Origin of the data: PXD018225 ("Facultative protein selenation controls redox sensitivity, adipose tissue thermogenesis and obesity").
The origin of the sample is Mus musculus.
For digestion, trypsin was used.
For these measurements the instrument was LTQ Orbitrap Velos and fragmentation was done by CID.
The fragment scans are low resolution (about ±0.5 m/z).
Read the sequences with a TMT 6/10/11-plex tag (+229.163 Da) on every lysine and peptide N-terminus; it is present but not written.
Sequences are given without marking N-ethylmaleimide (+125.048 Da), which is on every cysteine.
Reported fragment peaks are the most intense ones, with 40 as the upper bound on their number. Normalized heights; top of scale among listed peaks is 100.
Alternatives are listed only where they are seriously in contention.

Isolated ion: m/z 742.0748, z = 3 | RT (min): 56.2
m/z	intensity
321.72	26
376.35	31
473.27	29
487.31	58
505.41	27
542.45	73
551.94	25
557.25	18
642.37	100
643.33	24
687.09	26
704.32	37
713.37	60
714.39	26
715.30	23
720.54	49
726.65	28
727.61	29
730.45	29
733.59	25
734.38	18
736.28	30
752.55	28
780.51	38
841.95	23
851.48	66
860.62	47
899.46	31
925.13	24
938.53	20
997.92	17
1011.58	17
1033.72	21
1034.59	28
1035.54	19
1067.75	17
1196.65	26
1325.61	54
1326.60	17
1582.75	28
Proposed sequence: ALQPIVSEEEWAHT[+27.9949]K - 0.90
Formula: C95[13C]8H160N22[15N]2O30
Mass error: +3.8 ppm
Intensity explained: 67%
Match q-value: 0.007
Interpreted peaks: 376.35 y1 +K; 505.41 y2 +T[+27.9949]; 642.37 y3 +H; 321.72 y3++; 713.37 y4 +A; 899.46 y5 +W; 687.09 y9++; 841.95 y12++ +PIV; 542.45 b3 +ALQ; 752.55 b5 +PI; 851.48 b6 +V; 938.53 b7 +S; 1067.75 b8 +E; 1196.65 b9 +E; 1325.61 b10 +E; 1582.75 b12 +WA; 860.62 b13++ +H; 925.13 b14++ +T[+27.9949]; 487.31 y2-H2O; 1011.58 y6-NH3; 736.28 p-H2O+++; 643.33 y3 M+1; 714.39 y4 M+1; 1326.60 b10 M+1